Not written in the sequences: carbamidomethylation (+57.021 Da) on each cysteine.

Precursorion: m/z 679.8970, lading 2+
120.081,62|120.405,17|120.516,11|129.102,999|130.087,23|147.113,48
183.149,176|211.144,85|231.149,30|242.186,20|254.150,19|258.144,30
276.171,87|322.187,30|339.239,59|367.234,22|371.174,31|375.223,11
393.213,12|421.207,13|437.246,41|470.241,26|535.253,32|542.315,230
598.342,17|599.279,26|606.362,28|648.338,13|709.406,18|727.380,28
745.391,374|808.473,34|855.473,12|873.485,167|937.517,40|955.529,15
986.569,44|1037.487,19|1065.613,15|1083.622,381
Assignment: FKPIKPLCVEK
Conf.: very high
Formula: C64H107N15O15S; Calculated mass: 1357.7792 Da; Precursor mass error: +0.2 ppm; Intensity explained: 72%; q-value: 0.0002; Order not fixed by the main ion series: V9-E10
Ions assigned:
120.081,62 = imm F|120.405,17 = n/a|120.516,11 = n/a|129.102,999 = y1-H2O|130.087,23 = y1-NH3|147.113,48 = y1
183.149,176 = internal PI-CO|211.144,85 = internal PI|231.149,30 = n/a|242.186,20 = internal IK|254.150,19 = n/a|258.144,30 = y2-H2O
276.171,87 = b2|322.187,30 = n/a|339.239,59 = internal KPI|367.234,22 = n/a|371.174,31 = internal PLC|375.223,11 = y3
393.213,12 = n/a|421.207,13 = n/a|437.246,41 = y7(2+)|470.241,26 = internal PLCV|535.253,32 = y4|542.315,230 = n/a
598.342,17 = n/a|599.279,26 = n/a|606.362,28 = y10(2+)|648.338,13 = y5|709.406,18 = internal PIKPLC|727.380,28 = y6-H2O
745.391,374 = y6|808.473,34 = n/a|855.473,12 = y7-H2O|873.485,167 = y7|937.517,40 = n/a|955.529,15 = n/a
986.569,44 = y8|1037.487,19 = n/a|1065.613,15 = n/a|1083.622,381 = n/a

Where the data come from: The proteins had been digested by trypsin. Acquisition: HCD on Orbitrap Exploris 480.